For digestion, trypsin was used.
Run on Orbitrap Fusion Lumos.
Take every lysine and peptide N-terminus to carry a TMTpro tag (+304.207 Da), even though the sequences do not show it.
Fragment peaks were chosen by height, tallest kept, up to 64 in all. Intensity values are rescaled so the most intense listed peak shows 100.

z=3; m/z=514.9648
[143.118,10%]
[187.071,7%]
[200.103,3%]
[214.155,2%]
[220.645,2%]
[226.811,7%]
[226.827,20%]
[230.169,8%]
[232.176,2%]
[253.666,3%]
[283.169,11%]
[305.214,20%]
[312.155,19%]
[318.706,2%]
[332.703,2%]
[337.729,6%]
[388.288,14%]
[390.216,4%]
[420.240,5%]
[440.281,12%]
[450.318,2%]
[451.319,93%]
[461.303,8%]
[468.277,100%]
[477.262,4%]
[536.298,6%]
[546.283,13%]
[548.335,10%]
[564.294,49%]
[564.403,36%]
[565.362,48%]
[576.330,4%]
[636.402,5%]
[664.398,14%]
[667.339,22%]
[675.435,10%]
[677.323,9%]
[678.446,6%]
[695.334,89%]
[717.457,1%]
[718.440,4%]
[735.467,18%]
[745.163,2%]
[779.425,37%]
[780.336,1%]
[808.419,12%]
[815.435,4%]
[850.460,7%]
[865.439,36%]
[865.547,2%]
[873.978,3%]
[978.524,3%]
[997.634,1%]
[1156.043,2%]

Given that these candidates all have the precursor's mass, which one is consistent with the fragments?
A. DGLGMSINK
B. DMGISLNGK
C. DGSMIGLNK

Pick C, DGSMIGLNK. Per candidate, the matched b and y ions number 7 for A, 4 for B and 11 for C.

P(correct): 99%
What each peak is: 451.319 y1, 695.334 b4, 564.294 b3, 565.362 y2, 865.439 b6, 667.339 a4, 305.214 intact tag, 735.467 y4, 546.283 b3-H2O, 808.419 b5, 548.335 y2-NH3, 677.323 b4-H2O, 536.298 a3, 678.446 y3, 420.240 b1, 718.440 y4-NH3, 477.262 b2, 978.524 b7, 717.457 y4-H2O